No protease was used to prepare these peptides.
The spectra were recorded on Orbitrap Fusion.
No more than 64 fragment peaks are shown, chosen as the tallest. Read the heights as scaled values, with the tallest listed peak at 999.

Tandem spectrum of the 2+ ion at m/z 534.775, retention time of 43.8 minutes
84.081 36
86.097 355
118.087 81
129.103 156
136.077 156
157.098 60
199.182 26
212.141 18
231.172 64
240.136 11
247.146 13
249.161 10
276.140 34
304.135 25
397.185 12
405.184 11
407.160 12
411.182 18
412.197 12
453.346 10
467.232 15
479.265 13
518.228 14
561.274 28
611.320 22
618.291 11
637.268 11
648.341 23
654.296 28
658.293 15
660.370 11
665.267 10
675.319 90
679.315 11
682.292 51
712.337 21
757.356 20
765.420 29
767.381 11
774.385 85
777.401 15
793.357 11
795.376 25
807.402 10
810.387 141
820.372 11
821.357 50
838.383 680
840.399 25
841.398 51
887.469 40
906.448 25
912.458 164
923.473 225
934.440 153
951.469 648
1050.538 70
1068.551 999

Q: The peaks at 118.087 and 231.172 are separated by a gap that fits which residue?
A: Difference 113.085, in line with leucine or isoleucine (L/I) (residue mass 113.084).

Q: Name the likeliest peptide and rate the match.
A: GVM(+15.99)KENYLV (prob. 99%)

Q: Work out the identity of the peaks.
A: {"y1+": 118.087, "y2+": 231.172, "y6+": 765.420, "y7+": 912.458, "b2+": 157.098, "b3+": 304.135, "b5+": 561.274, "b6+": 675.319, "b7+": 838.383, "b8+": 951.469, "b3-CH4SO+": 240.136, "b6-CH4SO+": 611.320, "b6-NH3+": 658.293, "b7-CH4SO+": 774.385, "b7-H2O+": 820.372, "b7-NH3+": 821.357, "b7-NH3++": 411.182, "b8-CH4SO+": 887.469, "b8-NH3+": 934.440, "b8-H2O++": 467.232, "a2+": 129.103, "a3+": 276.140, "a7+": 810.387, "a8+": 923.473, "precursor+": 1068.551, "int(M(+15.99)KE)": 405.184, "int(ENY)": 407.160, "imm. K-NH3": 84.081, "imm. L/I": 86.097, "imm. Y": 136.077}

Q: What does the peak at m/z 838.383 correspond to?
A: Peak m/z 838.383 -> b7+: the first 7 residues (GVMKENY), charge 1+.

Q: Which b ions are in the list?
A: b2, b3, b5, b6, b7 and b8.